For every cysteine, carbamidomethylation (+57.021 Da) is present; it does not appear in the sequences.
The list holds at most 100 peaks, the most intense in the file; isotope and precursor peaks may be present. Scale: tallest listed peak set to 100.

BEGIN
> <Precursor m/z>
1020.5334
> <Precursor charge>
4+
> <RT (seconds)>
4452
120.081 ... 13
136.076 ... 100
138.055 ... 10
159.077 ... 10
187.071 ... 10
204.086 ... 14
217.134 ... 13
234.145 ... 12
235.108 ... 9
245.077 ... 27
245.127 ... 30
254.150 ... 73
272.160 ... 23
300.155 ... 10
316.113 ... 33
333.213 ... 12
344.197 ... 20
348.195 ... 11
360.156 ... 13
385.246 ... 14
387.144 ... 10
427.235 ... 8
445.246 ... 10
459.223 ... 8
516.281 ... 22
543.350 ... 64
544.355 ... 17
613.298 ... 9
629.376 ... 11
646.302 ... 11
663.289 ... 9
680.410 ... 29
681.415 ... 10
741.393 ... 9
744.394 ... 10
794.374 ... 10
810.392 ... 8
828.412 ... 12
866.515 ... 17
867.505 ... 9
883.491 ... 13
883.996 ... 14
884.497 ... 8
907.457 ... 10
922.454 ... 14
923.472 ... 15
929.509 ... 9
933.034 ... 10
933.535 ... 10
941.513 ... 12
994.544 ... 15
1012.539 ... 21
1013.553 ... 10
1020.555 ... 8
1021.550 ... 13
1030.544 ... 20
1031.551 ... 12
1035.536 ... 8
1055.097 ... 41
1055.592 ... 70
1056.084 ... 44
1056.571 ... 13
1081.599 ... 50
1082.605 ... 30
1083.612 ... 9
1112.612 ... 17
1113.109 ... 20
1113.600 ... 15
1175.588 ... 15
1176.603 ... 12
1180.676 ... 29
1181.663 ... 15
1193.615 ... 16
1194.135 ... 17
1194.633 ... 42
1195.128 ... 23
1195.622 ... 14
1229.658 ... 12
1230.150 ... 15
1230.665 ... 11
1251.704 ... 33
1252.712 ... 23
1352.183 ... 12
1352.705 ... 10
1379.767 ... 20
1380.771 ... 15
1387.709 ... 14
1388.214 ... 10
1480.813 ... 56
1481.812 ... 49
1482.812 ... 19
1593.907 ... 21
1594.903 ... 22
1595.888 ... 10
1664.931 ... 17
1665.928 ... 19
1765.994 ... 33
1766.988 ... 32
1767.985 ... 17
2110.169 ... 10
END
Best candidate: GTIIDSGTTLAYLADEAYDPFVTAITQAVSQSVHPIVSK (confidence 99%)
Modified residues: none; Calculated monoisotopic mass: 4078.0787 Da; Intensity explained: 81%; Bond coverage: 23 of 38; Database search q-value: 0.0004; Precursor neutral mass: 4078.104 Da; Residues whose order the peaks leave open: G1-T2, D5-A11, L13-E16, P20-F21, S30-Q31, S32-V33, P35-I36, S38-K39
Peak assignments: imm(F) 120.081 | imm(Y) 136.076 | b2 159.077 | int AD 187.071 | int PF-CO 217.134 | y2 234.145 | int AY 235.108 | int DE 245.077 | int PF 245.127 | b3-H2O 254.150 | b3 272.160 | int LAD 300.155 | int ADE 316.113 | y3 333.213 | int PFV 344.197 | int LAY 348.195 | int DPF 360.156 | b4 385.246 | int PFVT 445.246 | int DPFV 459.223 | int PFVTA 516.281 | y5 543.350 | y5 13C 544.355 | y6 680.410 | y6 13C 681.415 | b9-H2O 828.412 | y8 866.515 | y17^2 883.491 | y17^2 13C 883.996 | y17^2 13C2 884.497 | y18^2 933.034 | y18^2 13C 933.535 | b10-H2O 941.513 | b11-H2O 1012.539 | b11 1030.544 | b11 13C 1031.551 | y20^2 1055.097 | y20^2 13C 1055.592 | y20^2 13C2 1056.084 | y10 1081.599 | y10 13C 1082.605 | y10 13C2 1083.612 | y21^2 1112.612 | y21^2 13C 1113.109 | b12-H2O 1175.588 | y11 1180.676 | b12 1193.615 | y22^2 1194.135 | y22^2 13C 1194.633 | y22^2 13C2 1195.128 | y22^2 13C3 1195.622 | y23^2 1229.658 | y23^2 13C 1230.150 | y12 1251.704 | y12 13C 1252.712 | y13 1379.767 | y13 13C 1380.771 | y14 1480.813 | y14 13C 1481.812 | y14 13C2 1482.812 | y15 1593.907 | y15 13C 1594.903 | y16 1664.931 | y16 13C 1665.928 | y17 1765.994 | y17 13C 1766.988 | y17 13C2 1767.985

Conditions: The biological source of the sample is Olea europaea subsp. europaea. The study develops a workflow to analyse proteins and metabolites secreted by olive embryogenic cultures into their liquid conditioned medium, to explore factors affecting somatic embryogenesis competence. Secreted proteins were concentrated by lyophilization, precipitated, and identified by LC-MS/MS, while metabolites were profiled by NMR against fresh control medium. Recorded for this sample: strain: cultivar Galega vulgar, embryogenic line; material: conditioned culture medium (secretome). Proteins were proteolysed with trypsin. The instrument in this experiment was Orbitrap Exploris 240.